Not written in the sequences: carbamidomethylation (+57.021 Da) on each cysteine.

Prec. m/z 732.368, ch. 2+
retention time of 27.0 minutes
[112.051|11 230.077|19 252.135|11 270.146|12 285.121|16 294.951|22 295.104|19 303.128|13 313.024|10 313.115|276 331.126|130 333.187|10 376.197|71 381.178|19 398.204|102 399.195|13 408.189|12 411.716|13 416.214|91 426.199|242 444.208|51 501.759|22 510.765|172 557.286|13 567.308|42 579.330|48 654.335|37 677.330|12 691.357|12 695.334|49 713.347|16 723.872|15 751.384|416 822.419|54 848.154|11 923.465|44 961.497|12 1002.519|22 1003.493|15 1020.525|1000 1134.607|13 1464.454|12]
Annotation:
mz,ion
1020.525,y10
751.384,y7
313.115,b4-H2O
426.199,b5-H2O
510.765,y10 2+
331.126,b4
416.214,a5
376.197,y7 2+
822.419,y8
444.208,b5
695.334,b8-H2O
923.465,y9
567.308,y11 2+
654.335,y6
1002.519,y10-H2O
501.759,y10-H2O 2+
230.077,b3
713.347,b8
1003.493,y10-NH3
411.716,y8 2+
303.128,a4
557.286,y5
270.146,PTA internal
252.135,PTA-H2O internal
333.187,y3
Interpretation: N[+0.9840]GGTIPTAPPSHTGR - 99%
Intensity explained: 89%; From protein: G-protein coupled receptor family C group 5 member B (GPRC5B, Q9NZH0); Taxon: Homo sapiens; Precursor neutral mass: 1462.721 Da

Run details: The sample is from Homo sapiens. Fragmentation type: HCD.